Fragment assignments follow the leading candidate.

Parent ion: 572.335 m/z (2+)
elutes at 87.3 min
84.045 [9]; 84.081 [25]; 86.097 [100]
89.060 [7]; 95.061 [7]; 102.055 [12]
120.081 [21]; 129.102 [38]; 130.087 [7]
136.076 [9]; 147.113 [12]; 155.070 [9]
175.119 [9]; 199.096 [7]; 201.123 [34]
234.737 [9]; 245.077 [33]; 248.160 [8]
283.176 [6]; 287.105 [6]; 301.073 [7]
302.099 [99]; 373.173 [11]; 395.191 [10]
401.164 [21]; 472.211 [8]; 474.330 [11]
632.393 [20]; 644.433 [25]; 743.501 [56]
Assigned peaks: Imm-L/I at 86.097, b3 at 302.099, y7 at 743.501, y1-H2O at 129.102, b2 at 245.077, Imm-K-NH3 at 84.081, y6 at 644.433, b4 at 401.164, Imm-E at 102.055, y1 at 147.113, y4 at 474.330, a4 at 373.173, Imm-E-H2O at 84.045, y2 at 248.160, y1-NH3 at 130.087
Assignment: (+27.99)-SEGVVAVLLTK
Certainty: 80%
Other candidates: S(+27.99)EGVVAVLLTK, 5%
Protein: Fatty acid synthase (FASN, P49327) | Organism: Homo sapiens | Precursor neutral mass: 1142.655 Da

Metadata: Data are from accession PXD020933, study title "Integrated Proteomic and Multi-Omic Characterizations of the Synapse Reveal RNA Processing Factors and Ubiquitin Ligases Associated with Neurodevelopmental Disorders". Organisms in this study: Homo sapiens and Mus musculus. Experimental condition: strain: hiPSC-derived induced neurons; material: induced neurons; time: 3 weeks; extract: postsynaptic density fraction. Protease used: trypsin. Fragment spectra were generated by HCD and measured on Q Exactive.